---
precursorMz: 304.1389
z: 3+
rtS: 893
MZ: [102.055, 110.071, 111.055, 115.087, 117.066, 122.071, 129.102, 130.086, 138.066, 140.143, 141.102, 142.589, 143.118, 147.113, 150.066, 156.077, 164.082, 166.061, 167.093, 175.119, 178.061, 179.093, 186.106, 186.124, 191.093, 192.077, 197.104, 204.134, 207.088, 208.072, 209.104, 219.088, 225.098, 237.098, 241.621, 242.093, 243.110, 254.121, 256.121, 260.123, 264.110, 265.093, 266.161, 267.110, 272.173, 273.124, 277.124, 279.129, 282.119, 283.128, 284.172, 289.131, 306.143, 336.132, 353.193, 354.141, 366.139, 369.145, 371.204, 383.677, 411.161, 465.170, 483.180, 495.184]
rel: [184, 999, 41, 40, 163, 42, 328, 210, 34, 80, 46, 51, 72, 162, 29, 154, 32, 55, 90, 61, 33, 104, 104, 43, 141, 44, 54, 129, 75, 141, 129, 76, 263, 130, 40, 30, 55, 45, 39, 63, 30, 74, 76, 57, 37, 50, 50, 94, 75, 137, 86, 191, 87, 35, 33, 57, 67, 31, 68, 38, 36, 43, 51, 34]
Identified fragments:
| m/z | ion |
|---|---|
| 110.07 | imm. H |
| 129.10 | y(1)-H2O |
| 130.09 | y(1)-NH3 |
| 102.06 | imm. E |
| 117.07 | a(1) |
| 147.11 | y(1) |
| 186.11 | y(3)^2+ |
| 306.14 | y(5)-H2O^2+ |
| 284.17 | y(2) |
| 266.16 | y(2)-H2O |
| 282.12 | b(2) |
| 371.20 | y(3) |
| 354.14 | internal ESH |
| 483.18 | internal HEES |
| 142.59 | y(2)^2+ |
| 241.62 | y(4)-H2O^2+ |
| 256.12 | y(6)^3+ |
| 383.68 | y(6)^2+ |
| 411.16 | b(3) |
| 336.13 | internal ESH-H2O |
| 353.19 | y(3)-H2O |
| 264.11 | b(2)-H2O |
Sequences that fit:
1) (cam)-SHEESHK: likely
2) SHEE(cam)SHK: long shot
These differ only in where the modification sits.

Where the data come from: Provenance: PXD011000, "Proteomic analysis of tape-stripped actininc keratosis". The sample was prepared from Homo sapiens. Recorded for this sample: material: skin stratum corneum (tape strip); clinical group: actinic keratosis lesion. For digestion, trypsin was used. For these measurements the instrument was Q Exactive and fragmentation was done by HCD.